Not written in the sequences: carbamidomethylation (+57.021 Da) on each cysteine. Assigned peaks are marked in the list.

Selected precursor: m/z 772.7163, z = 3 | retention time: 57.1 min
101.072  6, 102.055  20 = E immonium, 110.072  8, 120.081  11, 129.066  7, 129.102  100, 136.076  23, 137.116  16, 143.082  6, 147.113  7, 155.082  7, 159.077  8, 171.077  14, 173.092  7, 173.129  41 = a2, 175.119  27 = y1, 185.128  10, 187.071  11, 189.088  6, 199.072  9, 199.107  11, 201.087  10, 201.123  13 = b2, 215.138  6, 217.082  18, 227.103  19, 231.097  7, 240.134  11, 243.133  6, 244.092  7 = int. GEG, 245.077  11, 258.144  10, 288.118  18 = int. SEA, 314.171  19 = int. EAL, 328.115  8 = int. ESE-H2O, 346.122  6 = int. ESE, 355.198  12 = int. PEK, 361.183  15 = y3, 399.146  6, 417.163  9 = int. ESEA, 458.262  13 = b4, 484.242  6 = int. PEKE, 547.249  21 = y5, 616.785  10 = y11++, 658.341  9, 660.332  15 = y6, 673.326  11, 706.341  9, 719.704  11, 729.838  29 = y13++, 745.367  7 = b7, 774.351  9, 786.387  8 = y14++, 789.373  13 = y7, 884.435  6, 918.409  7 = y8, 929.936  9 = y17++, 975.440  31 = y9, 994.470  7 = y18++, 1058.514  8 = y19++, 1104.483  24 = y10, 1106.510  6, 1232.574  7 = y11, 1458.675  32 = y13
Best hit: SLKESEALPEKEGEELGEGER
ID confidence: almost certain, 99%
Also possible: none found
Monoisotopic mass: 2315.1129 Da | Precursor mass error: +6.1 ppm | Explained intensity: 50% | Backbone bonds with an ion: 14 of 20 | Observed mass: 2315.127 Da | Order not fixed by the main ion series: S1-L2, S5-A7, P9-E10, G17-E18, G19-E20

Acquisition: In terms of species, the sample is from Homo sapiens. Recorded for this sample: material: breast tumour tissue (FFPE) spiked with super-SILAC mix. Proteolytic enzyme: trypsin. The fragments were produced by HCD.